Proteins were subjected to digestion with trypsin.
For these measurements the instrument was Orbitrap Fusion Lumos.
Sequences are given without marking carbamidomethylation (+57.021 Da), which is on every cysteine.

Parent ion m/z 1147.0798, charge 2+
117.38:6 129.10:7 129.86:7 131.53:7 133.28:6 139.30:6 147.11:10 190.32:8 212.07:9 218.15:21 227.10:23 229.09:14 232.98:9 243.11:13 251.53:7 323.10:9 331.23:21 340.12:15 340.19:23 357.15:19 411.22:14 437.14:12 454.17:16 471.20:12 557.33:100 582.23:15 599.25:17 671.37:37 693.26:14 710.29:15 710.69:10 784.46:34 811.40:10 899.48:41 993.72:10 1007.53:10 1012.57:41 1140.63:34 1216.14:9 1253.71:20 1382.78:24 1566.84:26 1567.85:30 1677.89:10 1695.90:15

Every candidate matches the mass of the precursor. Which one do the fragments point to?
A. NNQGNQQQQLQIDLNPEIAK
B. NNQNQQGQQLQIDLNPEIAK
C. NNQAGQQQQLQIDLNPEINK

Answer: B
b and y ions that find a matching peak: 12 for A, 15 for B and 3 for C.

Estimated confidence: 99%
What each peak is:
y1-H2O	129.10
y1	147.11
b2-NH3	212.07
y2	218.15
int(PE)	227.10
b2	229.09
int(NQ)	243.11
y3	331.23
b3-NH3	340.12
int(PEI)	340.19
b3	357.15
int(PEIA)	411.22
b4-NH3	454.17
b4	471.20
y5	557.33
b5-NH3	582.23
b5	599.25
y6	671.37
b6-NH3	710.29
y7	784.46
y8	899.48
y9	1012.57
y10	1140.63
y11	1253.71
y14	1566.84
y14 13C	1567.85
y15-NH3	1677.89